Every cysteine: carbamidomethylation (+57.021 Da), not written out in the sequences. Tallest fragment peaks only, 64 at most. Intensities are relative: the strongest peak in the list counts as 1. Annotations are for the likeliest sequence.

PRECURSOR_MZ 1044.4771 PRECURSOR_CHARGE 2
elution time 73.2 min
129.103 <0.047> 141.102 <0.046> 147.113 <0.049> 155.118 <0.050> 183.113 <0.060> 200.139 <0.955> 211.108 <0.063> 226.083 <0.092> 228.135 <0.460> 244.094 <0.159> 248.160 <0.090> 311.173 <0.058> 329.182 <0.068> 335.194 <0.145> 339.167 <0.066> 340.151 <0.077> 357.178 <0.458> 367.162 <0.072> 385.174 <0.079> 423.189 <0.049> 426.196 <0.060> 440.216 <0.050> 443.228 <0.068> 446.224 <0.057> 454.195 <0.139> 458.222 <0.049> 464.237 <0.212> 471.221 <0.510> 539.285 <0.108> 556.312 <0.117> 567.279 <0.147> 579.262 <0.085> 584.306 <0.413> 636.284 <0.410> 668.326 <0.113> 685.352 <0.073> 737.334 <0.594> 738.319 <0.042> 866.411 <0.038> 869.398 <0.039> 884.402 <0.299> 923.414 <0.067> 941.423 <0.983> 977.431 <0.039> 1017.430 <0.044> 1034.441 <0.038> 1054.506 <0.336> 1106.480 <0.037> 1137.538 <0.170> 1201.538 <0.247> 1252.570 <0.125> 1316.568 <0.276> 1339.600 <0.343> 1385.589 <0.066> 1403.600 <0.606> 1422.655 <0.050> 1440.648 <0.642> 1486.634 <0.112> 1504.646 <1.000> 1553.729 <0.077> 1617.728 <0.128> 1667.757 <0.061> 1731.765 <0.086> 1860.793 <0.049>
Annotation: 147.113: y1 | 248.160: y2 | 335.194: y3 | 464.237: y4 | 579.262: y5 | 636.284: y6 | 737.334: y7 | 884.402: y8 | 941.423: y9 | 1054.506: y10 | 1201.538: y11 | 1316.568: y12 | 1403.600: y13 | 1504.646: y14 | 1617.728: y15 | 1731.765: y16 | 228.135: b2 | 357.178: b3 | 471.221: b4 | 584.306: b5 | 685.352: b6 | 1034.441: b9 | 129.103: y1-H2O | 446.224: y4-H2O | 923.414: y9-H2O | 1137.538: y11-CH4SO | 1252.570: y12-CH4SO | 1339.600: y13-CH4SO | 1385.589: y13-H2O | 1440.648: y14-CH4SO | 1486.634: y14-H2O | 1553.729: y15-CH4SO | 211.108: b2-NH3 | 339.167: b3-H2O | 340.151: b3-NH3 | 454.195: b4-NH3 | 567.279: b5-NH3 | 668.326: b6-NH3 | 869.398: b8-H2O | 1017.430: b9-NH3 | 200.139: a2 | 329.182: a3 | 443.228: a4 | 556.312: a5 | 226.083: internal-EN-H2O | 244.094: internal-EN | 458.222: internal-ENIT
Best match: NIENITSDM(ox)LGFTGDESTK, 0.99
PTMs: oxidation on M9; Molecular formula: C86H138N22O36S; Cleavages seen: 17 of 18; From protein: Protein TRIGALACTOSYLDIACYLGLYCEROL 2 (KIW84_020685, A0A9D5B2Y1); Residues: 350-368; Taxon: Pisum sativum

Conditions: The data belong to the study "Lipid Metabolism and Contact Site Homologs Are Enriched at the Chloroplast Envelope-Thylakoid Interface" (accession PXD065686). Biological source: Lathyrus oleraceus. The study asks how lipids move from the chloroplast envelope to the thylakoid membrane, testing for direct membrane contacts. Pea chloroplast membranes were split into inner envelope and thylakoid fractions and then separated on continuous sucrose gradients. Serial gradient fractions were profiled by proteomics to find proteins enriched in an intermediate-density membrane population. The protein sample was treated with trypsin for digestion. Measurements were performed with Orbitrap Eclipse as the instrument.